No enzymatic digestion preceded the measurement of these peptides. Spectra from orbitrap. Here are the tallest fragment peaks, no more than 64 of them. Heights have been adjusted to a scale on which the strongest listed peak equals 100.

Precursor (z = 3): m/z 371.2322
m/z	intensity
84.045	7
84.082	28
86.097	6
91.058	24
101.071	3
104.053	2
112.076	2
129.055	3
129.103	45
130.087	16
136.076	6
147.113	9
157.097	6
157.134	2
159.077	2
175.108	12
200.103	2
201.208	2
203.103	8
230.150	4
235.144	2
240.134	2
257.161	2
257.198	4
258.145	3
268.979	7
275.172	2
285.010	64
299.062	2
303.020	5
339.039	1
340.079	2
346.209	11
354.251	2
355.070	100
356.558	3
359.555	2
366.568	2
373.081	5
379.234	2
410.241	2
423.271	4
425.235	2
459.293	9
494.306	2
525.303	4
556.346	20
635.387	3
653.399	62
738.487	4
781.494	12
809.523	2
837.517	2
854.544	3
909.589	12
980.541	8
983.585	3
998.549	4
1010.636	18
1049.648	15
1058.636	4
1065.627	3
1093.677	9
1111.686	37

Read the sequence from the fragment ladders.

The precursor, m/z 371.2322 with charge state 3+, has neutral mass 1110.675 Da.

y series | from C-terminus | start H2O + H+ (19.018):
y1 147.113: +128.095 = K
y2 275.172: +128.059 = Q
y3 346.209: +71.037 = A
y 781.494: +435.285 = residues left unassigned
y 909.589: +128.095 = K
y 1010.636: +101.047 = T
Gap between the last y ion and the whole peptide (MH+): 101.05 = T

Take a proton (1.007) as the start and read the b series from the N-terminus:
b2 203.103: +202.096 = a gap that could be A + M, or C + V, or T + T
b4 459.293: +256.190 = possibly K + K
b5 556.346: +97.053 = P
b6 653.399: +97.053 = P
b8 837.517: +184.118 = a gap that could be A + L/I
Delta (MH+ - H2O - last b): 256.15 = a gap that could be K + Q

b 459.293 plus y 781.494 differs from the neutral mass plus two protons by 128.10 = K
b 653.399 plus y 346.209 differs from the neutral mass plus two protons by 113.08 = L/I

TTKKPPLAQK, calculated mass 1110.676 Da, is the peptide that was matched. The mass differences alone cannot distinguish L from I.

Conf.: 99%
Matched peaks: immonium Q-NH3 = 84.045, immonium K-NH3 = 84.082, immonium L/I = 86.097, immonium Q = 101.071, y1-H2O = 129.103, y1-NH3 = 130.087, y1 = 147.113, b3-H2O++ = 157.097, a2 = 175.108, b2 = 203.103, b4++ = 230.150, y2-H2O = 257.161, y2-NH3 = 258.145, y2 = 275.172, y3 = 346.209, internal-KKP = 354.251, internal-PPLA = 379.234, internal-PLAQ = 410.241, b4 = 459.293, b5 = 556.346, b6-H2O = 635.387, b6 = 653.399, y7 = 781.494, a8 = 809.523, b8 = 837.517, y8 = 909.589, y9 = 1010.636, precursor = 1111.686